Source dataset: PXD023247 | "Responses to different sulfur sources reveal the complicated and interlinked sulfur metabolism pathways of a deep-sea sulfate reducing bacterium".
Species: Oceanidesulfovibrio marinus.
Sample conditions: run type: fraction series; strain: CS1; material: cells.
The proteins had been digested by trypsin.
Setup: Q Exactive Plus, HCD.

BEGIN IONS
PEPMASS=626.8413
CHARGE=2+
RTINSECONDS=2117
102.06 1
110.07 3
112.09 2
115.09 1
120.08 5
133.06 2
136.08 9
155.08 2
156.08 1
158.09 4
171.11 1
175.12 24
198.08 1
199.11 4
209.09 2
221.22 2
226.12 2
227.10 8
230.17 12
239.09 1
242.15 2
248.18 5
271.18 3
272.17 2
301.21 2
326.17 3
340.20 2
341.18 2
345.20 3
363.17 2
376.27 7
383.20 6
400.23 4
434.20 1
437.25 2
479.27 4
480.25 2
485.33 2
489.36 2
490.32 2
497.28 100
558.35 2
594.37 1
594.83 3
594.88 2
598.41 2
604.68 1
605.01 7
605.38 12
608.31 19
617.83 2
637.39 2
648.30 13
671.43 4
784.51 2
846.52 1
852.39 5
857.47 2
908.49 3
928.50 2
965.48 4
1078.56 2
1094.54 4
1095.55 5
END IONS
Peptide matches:
- [+229.1629]-DTSDFGILR (good, 95%)
PTMs: a TMT 6/10/11-plex tag on the N-terminus; Elemental formula: C52[13C]4H90N13[15N]O18; Calculated mass: 1251.6662 Da; Error: +1.5 ppm; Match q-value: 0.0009; Protein's organism: Oceanidesulfovibrio marinus; Precursor neutral mass: 1251.668 Da; Stretches of unproven order: T2-D4, F5-G6
Peak annotations: 175.12 is y1; 605.38 is y5; 908.49 is y8; 345.20 is b1; 648.30 is b4; 852.39 is b6; 965.48 is b7; 1078.56 is b8; 158.09 is y1-NH3; 271.18 is y2-NH3; 617.83 is precursor-H2O++; 112.09 is immonium R-NH3; 120.08 is immonium F; 230.17 is whole tag